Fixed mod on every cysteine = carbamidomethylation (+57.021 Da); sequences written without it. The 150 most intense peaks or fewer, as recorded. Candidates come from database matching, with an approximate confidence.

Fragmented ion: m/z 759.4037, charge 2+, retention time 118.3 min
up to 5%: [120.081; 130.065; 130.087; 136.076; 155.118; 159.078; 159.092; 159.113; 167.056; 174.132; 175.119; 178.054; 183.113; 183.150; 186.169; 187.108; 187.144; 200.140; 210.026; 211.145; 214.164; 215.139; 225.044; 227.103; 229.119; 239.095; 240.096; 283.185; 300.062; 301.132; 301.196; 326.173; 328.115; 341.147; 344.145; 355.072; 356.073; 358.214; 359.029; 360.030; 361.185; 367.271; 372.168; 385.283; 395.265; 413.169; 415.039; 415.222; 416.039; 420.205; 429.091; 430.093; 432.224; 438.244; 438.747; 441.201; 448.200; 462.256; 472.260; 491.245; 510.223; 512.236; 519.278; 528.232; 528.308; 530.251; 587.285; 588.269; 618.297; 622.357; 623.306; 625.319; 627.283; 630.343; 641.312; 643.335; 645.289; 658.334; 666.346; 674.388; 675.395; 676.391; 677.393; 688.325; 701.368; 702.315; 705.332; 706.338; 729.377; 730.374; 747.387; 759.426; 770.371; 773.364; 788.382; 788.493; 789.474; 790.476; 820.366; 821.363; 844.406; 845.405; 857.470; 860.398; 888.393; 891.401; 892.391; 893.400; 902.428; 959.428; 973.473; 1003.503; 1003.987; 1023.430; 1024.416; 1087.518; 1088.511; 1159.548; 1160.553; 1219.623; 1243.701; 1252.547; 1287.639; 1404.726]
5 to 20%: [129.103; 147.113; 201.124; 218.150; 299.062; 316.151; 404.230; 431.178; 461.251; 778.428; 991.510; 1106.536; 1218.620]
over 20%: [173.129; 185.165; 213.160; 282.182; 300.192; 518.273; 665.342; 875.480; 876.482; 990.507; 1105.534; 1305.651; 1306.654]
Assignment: LVSIDDPIFGGWAK, confident
Precursor mass error: +0.2 ppm; Share of listed intensity explained: 79%; Bonds covered: 13 of 13; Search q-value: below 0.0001; Observed mass: 1516.793 Da; Order not shown by the fragments: none
Fragment matches:
m/z 185.165: a2
m/z 875.480: y8
m/z 1305.651: y12
m/z 213.160: b2
m/z 1105.534: y10
m/z 665.342: y6
m/z 282.182: b3-H2O
m/z 1306.654: y12 isotope
m/z 990.507: y9
m/z 300.192: b3
m/z 876.482: y8 isotope
m/z 518.273: y5
m/z 201.124: y2-NH3
m/z 1106.536: y10 isotope
m/z 1218.620: y11
m/z 461.251: y4
m/z 431.178: internal-SIDD
m/z 316.151: internal-SID
m/z 991.510: y9 isotope
m/z 218.150: y2
m/z 147.113: y1
m/z 778.428: y7
m/z 129.103: y1-H2O
m/z 404.230: y3
m/z 186.169: a2 isotope
m/z 159.092: imm W
m/z 666.346: y6 isotope
m/z 187.108: internal-VS
m/z 229.119: internal-ID
m/z 438.244: y8^2+
m/z 395.265: b4-H2O
m/z 658.334: internal-PIFGGW
m/z 1219.623: y11 isotope
m/z 183.150: internal-PI-CO
m/z 1088.511: y10-NH3
m/z 130.087: y1-NH3
m/z 344.145: internal-IDD
m/z 120.081: imm F
m/z 1287.639: y12-H2O
m/z 1404.726: y13
m/z 441.201: internal-IDDP
m/z 211.145: internal-PI
m/z 214.164: b2 isotope
m/z 328.115: internal-DDP
m/z 283.185: b3-H2O isotope
m/z 358.214: internal-PIF
m/z 519.278: y5 isotope
m/z 415.222: internal-VSID
m/z 372.168: internal-GGWA
m/z 448.200: internal-FGGW
m/z 301.196: b3 isotope
m/z 528.308: b5
m/z 159.113: internal-VS-CO
m/z 1087.518: y10-H2O
m/z 472.260: internal-PIFGG
m/z 973.473: y9-NH3
m/z 462.256: y4 isotope
m/z 438.747: y8^2+ isotope
m/z 301.132: internal-GGW
m/z 643.335: b6
m/z 200.140: y2-H2O
m/z 326.173: internal-DPI
m/z 625.319: b6-H2O
Probably co-isolated: MGYMHFGAQLDMADSWAGER (3+), giving y1 175.119, y3 361.185, y4 432.224, y5 618.297, y6 705.332, y7 820.366, y8 891.401

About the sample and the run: The sample was digested using trypsin. Which instrument? Q Exactive.